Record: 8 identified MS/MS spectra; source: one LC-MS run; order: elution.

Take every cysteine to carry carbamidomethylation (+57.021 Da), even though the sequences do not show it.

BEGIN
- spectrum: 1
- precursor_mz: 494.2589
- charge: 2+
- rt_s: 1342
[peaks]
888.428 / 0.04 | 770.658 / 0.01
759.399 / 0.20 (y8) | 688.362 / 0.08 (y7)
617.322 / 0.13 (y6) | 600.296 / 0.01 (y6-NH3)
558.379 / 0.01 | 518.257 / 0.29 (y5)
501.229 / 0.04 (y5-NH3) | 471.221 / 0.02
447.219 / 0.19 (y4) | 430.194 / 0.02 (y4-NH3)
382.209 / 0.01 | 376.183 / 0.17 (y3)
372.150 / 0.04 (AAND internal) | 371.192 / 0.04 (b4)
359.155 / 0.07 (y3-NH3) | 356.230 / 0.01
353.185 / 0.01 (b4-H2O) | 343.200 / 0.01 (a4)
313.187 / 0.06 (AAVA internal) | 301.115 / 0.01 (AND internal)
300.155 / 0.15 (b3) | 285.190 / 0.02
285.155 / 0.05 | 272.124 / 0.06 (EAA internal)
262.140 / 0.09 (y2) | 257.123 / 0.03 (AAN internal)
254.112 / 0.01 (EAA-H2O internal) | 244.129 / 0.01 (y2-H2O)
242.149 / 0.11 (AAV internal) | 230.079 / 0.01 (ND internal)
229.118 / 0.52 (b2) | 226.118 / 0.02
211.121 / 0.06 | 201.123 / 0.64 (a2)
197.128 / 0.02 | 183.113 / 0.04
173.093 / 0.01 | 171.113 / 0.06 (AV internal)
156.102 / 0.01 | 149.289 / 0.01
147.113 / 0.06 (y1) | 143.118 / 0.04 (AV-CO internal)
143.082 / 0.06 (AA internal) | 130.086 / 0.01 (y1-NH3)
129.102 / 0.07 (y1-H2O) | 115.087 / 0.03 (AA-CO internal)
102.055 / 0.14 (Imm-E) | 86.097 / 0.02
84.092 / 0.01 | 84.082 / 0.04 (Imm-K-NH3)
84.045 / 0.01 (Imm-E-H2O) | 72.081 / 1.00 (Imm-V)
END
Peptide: VEAAVAANDK (99%)
Error: -0.0 ppm; Explained intensity: 92%; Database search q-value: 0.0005; Measured neutral mass: 986.503 Da; Residues whose order the peaks leave open: V1-E2

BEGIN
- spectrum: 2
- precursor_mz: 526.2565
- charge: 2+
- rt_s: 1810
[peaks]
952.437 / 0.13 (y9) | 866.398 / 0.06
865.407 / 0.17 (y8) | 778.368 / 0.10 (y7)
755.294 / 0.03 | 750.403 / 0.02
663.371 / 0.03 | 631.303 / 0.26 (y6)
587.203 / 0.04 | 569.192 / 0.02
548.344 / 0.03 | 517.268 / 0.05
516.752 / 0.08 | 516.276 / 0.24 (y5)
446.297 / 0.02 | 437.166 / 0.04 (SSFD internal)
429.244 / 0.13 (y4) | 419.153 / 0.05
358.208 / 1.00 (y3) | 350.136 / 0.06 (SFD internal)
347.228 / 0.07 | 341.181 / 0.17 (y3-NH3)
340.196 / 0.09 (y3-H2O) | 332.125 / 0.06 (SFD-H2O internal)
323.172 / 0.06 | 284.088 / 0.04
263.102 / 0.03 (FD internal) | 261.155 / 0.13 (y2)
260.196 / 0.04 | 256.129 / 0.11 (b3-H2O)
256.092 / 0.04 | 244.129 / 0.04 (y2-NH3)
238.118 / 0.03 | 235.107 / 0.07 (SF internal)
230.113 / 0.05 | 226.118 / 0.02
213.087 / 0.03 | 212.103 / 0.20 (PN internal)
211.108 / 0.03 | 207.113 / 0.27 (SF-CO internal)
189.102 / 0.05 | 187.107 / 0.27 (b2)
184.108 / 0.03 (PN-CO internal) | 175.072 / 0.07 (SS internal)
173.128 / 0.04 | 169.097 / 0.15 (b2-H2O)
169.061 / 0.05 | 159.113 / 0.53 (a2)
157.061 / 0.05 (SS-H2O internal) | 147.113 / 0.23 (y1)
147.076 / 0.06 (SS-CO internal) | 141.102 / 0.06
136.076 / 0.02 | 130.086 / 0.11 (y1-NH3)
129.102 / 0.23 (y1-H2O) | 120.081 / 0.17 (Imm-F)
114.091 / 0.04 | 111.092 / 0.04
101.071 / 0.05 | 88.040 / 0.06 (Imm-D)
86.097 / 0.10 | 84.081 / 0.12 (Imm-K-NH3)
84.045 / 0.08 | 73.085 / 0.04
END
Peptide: VSSFDSAPNK (99%)
Error: +0.2 ppm; Explained intensity: 79%; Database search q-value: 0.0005; Measured neutral mass: 1050.498 Da; Residues whose order the peaks leave open: none

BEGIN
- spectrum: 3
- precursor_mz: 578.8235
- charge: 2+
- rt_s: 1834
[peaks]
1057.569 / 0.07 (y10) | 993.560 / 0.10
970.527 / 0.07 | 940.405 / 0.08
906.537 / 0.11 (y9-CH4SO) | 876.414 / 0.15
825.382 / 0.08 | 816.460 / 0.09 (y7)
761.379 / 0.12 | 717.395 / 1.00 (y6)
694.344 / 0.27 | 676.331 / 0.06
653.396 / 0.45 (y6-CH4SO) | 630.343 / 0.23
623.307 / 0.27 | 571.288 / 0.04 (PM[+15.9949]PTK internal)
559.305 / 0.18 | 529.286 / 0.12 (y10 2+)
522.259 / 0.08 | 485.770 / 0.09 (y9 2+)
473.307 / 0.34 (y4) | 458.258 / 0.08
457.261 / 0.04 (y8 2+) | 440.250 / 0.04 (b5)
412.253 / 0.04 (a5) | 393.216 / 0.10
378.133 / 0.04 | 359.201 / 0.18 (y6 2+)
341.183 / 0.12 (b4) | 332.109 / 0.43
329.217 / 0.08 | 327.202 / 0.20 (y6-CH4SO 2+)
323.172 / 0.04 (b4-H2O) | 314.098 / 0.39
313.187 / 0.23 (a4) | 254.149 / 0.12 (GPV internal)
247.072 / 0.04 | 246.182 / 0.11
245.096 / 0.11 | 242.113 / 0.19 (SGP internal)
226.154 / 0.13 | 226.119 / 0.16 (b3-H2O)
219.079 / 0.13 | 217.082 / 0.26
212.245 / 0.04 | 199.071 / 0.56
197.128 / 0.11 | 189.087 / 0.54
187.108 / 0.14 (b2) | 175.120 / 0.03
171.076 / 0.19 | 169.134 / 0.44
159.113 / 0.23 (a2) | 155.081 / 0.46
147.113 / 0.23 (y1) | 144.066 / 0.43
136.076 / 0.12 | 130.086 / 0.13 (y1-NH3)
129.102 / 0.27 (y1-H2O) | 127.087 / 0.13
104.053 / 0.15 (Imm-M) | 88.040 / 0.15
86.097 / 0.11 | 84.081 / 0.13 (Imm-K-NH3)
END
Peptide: VSGPVPM[+15.9949]PTKK (99%)
Error: +0.2 ppm; Explained intensity: 42%; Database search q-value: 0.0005; Measured neutral mass: 1155.632 Da; Residues whose order the peaks leave open: P6-M7, P8-K10

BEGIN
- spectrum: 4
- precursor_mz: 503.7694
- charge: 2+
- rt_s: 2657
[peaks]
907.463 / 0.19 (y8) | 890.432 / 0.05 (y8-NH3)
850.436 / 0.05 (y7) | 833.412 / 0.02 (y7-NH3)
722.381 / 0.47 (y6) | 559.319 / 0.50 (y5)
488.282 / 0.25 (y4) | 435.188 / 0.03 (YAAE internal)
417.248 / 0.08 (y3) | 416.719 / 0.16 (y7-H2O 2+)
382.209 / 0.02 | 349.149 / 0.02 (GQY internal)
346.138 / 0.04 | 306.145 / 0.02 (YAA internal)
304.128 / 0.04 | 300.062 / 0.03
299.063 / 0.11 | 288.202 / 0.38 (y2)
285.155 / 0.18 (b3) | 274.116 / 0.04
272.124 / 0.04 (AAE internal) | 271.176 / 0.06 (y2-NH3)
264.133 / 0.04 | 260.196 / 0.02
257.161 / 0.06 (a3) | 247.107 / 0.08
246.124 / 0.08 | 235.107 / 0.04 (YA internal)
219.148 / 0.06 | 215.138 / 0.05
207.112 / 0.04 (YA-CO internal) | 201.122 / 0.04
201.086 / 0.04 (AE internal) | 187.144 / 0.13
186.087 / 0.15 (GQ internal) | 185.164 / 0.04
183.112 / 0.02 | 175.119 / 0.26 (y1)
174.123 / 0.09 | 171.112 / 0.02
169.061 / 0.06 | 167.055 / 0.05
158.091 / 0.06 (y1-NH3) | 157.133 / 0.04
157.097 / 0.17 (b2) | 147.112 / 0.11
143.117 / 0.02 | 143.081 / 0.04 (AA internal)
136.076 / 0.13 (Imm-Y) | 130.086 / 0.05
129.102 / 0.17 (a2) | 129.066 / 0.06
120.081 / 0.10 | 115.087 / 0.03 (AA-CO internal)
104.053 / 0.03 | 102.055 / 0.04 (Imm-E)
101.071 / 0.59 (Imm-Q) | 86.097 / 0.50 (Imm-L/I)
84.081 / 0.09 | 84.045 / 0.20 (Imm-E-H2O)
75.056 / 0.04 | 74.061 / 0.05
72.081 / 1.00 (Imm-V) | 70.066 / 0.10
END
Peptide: VGQYAAEIR (99%)
Error: -0.1 ppm; Explained intensity: 78%; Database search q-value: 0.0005; Measured neutral mass: 1005.524 Da; Residues whose order the peaks leave open: none

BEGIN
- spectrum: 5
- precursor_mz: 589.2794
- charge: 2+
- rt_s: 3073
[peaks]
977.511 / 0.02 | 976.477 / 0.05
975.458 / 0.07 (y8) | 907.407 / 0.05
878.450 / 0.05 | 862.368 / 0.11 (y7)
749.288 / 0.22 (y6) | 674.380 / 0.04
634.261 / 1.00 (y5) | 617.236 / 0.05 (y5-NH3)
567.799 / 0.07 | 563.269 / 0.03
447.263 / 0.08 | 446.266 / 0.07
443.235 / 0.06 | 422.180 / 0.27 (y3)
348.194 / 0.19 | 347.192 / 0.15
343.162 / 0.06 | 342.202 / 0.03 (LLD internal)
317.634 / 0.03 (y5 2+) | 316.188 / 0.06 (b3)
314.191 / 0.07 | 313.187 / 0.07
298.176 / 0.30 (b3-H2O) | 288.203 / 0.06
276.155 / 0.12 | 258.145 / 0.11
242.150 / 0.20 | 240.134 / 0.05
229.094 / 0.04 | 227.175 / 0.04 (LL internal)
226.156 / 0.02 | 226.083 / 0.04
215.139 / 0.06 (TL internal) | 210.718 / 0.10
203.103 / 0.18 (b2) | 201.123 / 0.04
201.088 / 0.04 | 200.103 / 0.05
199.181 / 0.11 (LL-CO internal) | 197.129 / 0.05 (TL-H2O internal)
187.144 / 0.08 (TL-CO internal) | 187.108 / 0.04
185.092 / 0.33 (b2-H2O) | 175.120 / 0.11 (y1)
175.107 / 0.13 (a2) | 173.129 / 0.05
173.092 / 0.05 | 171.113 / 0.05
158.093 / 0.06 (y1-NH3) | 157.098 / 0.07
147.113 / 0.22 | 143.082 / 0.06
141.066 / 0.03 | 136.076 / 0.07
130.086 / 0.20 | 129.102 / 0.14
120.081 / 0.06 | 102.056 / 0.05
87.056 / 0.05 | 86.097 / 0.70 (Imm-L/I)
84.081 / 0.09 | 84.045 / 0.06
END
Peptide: TTLLDPDSCR (99%)
Error: -0.2 ppm; Explained intensity: 55%; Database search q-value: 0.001; Measured neutral mass: 1176.544 Da; Residues whose order the peaks leave open: P6-D7, S8-C9

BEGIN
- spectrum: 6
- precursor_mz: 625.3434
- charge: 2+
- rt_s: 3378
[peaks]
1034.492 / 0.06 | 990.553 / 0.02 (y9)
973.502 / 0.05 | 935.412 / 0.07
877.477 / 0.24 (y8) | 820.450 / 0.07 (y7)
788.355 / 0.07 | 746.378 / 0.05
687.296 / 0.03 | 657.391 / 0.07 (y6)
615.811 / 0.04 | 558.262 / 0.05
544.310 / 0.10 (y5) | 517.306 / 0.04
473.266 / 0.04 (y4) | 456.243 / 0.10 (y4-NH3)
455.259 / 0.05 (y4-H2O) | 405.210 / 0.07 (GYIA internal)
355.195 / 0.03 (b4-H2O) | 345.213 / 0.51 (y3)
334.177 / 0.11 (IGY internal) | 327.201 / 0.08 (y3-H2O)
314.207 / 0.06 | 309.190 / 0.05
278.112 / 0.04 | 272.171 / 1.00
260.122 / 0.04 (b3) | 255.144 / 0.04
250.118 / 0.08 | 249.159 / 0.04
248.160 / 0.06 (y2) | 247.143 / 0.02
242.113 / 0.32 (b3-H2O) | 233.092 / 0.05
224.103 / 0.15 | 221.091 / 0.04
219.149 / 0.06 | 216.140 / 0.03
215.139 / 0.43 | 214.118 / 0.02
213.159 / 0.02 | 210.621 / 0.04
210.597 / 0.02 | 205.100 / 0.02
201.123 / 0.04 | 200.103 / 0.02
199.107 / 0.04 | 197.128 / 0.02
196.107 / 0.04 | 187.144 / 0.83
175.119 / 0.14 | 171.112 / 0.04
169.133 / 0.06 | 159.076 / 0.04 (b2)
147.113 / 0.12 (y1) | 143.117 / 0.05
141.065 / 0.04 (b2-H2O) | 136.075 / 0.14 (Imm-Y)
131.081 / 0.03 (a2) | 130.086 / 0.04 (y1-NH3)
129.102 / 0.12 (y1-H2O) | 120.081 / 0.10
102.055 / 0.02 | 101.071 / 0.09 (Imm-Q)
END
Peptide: GTTIGYIAQPTK (99%)
Error: +0.7 ppm; Explained intensity: 38%; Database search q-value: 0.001; Measured neutral mass: 1248.672 Da; Residues whose order the peaks leave open: G1-T2

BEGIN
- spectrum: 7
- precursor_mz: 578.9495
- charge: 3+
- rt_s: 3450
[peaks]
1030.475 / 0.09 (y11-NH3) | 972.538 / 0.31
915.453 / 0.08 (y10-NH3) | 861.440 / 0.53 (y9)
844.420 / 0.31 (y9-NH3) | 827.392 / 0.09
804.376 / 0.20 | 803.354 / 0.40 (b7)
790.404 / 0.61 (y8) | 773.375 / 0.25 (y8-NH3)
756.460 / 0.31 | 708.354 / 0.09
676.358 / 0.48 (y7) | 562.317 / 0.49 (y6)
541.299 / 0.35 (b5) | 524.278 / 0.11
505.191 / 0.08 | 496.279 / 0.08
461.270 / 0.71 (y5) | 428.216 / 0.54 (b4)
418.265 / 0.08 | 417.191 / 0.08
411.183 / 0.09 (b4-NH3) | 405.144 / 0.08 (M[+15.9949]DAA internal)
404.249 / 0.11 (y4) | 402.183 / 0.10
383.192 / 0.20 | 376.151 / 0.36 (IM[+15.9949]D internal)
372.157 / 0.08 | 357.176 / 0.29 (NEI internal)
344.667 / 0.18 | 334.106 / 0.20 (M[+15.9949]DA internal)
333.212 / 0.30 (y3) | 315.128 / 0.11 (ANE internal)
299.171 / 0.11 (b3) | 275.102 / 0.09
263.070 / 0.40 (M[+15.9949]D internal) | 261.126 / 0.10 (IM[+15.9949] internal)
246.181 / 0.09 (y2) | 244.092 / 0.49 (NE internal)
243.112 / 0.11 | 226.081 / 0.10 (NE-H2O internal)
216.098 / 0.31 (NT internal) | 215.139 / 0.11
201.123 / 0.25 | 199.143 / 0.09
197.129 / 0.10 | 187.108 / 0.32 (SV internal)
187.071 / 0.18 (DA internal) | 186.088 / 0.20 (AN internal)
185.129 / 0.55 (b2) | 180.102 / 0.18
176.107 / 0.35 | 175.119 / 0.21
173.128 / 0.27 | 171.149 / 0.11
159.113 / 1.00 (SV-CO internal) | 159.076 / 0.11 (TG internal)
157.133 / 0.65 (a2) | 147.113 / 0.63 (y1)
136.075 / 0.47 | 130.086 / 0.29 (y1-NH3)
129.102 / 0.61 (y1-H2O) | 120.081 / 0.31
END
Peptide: LANEIM[+15.9949]DAANNTGASVK (99%)
Error: +0.7 ppm; Explained intensity: 73%; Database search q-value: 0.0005; Measured neutral mass: 1733.827 Da; Residues whose order the peaks leave open: L1-A2, M6-D7

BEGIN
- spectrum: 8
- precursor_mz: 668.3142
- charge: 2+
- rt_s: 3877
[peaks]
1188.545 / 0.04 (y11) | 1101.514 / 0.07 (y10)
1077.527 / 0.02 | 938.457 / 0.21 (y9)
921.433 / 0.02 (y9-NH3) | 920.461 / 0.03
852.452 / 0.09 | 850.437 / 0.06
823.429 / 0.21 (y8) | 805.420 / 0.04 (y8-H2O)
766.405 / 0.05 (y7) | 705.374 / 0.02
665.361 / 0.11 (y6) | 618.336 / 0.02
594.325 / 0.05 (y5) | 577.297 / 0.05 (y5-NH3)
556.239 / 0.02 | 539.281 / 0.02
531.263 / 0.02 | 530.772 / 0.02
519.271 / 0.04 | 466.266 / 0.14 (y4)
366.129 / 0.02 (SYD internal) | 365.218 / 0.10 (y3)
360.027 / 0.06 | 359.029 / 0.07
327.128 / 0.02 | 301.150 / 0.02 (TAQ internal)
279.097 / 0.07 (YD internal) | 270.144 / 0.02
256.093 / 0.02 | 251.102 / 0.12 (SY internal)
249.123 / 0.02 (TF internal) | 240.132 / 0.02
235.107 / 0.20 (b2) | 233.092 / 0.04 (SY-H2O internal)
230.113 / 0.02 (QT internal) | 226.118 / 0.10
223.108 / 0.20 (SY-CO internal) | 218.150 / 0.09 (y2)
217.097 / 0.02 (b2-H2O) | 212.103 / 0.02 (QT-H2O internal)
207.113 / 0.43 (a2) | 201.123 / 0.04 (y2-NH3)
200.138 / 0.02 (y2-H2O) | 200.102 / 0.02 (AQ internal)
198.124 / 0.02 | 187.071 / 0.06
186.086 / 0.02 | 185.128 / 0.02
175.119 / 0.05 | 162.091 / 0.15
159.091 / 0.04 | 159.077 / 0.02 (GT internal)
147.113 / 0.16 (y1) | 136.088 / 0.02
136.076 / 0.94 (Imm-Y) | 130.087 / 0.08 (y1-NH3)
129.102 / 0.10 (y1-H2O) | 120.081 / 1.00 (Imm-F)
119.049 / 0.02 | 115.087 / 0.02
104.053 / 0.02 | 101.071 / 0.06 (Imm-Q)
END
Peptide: FSYDGTAQTFAK (99%)
Error: -0.3 ppm; Explained intensity: 81%; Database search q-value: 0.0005; Measured neutral mass: 1334.614 Da; Residues whose order the peaks leave open: none

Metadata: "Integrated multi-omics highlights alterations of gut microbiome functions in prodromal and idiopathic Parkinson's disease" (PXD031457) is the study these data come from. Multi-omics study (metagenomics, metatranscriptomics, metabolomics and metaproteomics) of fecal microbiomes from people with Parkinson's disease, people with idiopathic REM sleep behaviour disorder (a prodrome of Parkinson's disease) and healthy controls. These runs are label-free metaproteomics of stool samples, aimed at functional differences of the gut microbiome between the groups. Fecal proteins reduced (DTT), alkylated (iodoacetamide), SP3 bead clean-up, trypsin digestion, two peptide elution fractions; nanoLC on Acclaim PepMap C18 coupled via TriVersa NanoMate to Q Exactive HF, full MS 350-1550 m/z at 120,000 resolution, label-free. Sample conditions: organism: human gut metagenome; material: feces; clinical group: idiopathic REM sleep behaviour disorder. Protease used: trypsin. The mass spectrometer used for acquisition was Q Exactive HF.